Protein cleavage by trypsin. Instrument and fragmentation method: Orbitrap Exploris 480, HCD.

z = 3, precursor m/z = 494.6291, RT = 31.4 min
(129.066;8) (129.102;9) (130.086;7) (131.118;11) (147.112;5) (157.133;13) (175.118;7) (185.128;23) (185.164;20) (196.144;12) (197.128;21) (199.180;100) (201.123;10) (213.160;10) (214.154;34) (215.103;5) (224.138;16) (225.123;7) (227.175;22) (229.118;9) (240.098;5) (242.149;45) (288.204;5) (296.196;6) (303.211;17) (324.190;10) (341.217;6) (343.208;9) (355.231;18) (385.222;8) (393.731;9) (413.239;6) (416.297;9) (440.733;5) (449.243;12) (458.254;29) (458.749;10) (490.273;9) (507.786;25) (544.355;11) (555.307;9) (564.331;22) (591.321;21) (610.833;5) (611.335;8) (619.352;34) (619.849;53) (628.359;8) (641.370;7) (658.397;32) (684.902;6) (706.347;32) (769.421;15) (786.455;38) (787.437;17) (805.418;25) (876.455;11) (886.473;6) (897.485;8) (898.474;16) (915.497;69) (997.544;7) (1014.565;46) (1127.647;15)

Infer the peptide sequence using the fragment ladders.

Precursor (3+) at m/z 494.6291: neutral mass 1480.865 Da.

The y ladder begins at 19.018 (water plus a proton) and is read from the C-terminus:
y1 147.112: +128.094 = K
y2 303.211: +156.099 = R
y3 416.297: +113.086 = L/I
y4 544.355: +128.058 = Q
y5 658.397: +114.042 = N
y6 786.455: +128.058 = Q
y7 915.497: +129.042 = E
y8 1014.565: +99.068 = V
y9 1127.647: +113.082 = L/I
End of the y ladder to MH+: 354.23 = a stretch of undetermined residues

The b series goes from the N-terminus, and its starting value is a proton (1.007):
b2 227.175: +226.168 = possibly L/I + L/I
b3 355.231: +128.056 = Q

These singly charged ions give only part of the sequence: <226.168>QLVEQNQLRK. Any L could be I.

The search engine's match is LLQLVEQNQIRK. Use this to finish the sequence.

226.168: LL, 226.168 by calculation
The whole peptide comes to 1480.873 Da, against 1480.865 measured.

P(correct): 99%
Assigned peaks:
y1-H2O	129.102
y1-NH3	130.086
y1	147.112
int(LV-CO)	185.164
a2	199.180
int(VE-CO)	201.123
int(LV)	213.160
int(LQ-CO)	214.154
b2	227.175
int(VE)	229.118
int(LQ)	242.149
y2	303.211
int(QLV)	341.217
b3	355.231
y6-NH3++	385.222
y6++	393.731
y3	416.297
y7-H2O++	449.243
y7++	458.254
y8++	507.786
y4	544.355
y9++	564.331
y10-H2O++	619.352
y10-NH3++	619.849
y10++	628.359
y5-NH3	641.370
y5	658.397
y11++	684.902
y6-NH3	769.421
y6	786.455
y7-H2O	897.485
y7-NH3	898.474
y7	915.497
y8-NH3	997.544
y8	1014.565
y9	1127.647